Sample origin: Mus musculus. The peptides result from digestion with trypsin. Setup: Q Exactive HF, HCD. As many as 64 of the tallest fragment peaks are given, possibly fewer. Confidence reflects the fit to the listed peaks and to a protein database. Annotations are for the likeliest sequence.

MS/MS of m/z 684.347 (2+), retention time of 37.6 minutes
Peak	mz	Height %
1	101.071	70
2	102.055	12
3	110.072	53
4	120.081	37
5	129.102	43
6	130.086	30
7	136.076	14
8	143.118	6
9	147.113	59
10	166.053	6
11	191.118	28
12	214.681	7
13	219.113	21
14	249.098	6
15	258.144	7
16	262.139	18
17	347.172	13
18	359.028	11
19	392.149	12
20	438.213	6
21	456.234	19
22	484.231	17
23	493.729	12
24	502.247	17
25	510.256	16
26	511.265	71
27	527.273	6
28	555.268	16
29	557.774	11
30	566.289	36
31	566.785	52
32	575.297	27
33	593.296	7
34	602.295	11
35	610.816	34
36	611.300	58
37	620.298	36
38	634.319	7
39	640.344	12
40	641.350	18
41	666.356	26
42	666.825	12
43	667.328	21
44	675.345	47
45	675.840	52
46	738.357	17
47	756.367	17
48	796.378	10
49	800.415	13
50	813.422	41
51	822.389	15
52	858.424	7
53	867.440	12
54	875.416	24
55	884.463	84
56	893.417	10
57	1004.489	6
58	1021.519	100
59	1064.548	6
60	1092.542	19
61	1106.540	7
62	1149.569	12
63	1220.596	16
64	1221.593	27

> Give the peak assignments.
147.113,y1 +K
262.139,y2 +D
510.256,y4 +TF
666.356,y5 +R
813.422,y6 +F
884.463,y7 +A
1021.519,y8 +H
511.265,y8 2+
1149.569,y9 +Q
575.297,y9 2+
1220.596,y10 +A
610.816,y10 2+
219.113,b2 +FA
347.172,b3 +Q
484.231,b4 +H
555.268,b5 +A
858.424,b7 +FR
1106.540,b9 +TF
1221.593,b10 +D
611.300,b10 2+
129.102,y1-H2O
130.086,y1-NH3
867.440,y7-NH3
1004.489,y8-NH3
566.289,y9-H2O 2+
566.785,y9-NH3 2+
602.295,b10-H2O 2+
191.118,a2
456.234,a4
527.273,a5
675.345,prec-H2O 2+
675.840,prec-NH3 2+
101.071,imm Q
110.072,imm H
120.081,imm F

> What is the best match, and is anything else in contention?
{"FAQHAFRTFDK": 0.99}

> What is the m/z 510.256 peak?
You are looking at y4 at m/z 510.256, which corresponds to the last 4 residues (TFDK), charge 1+.

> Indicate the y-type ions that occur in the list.
y1, y2, y4, y5, y6, y7, y8, y9 and y10.

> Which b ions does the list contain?
b2, b3, b4, b5, b7, b9 and b10.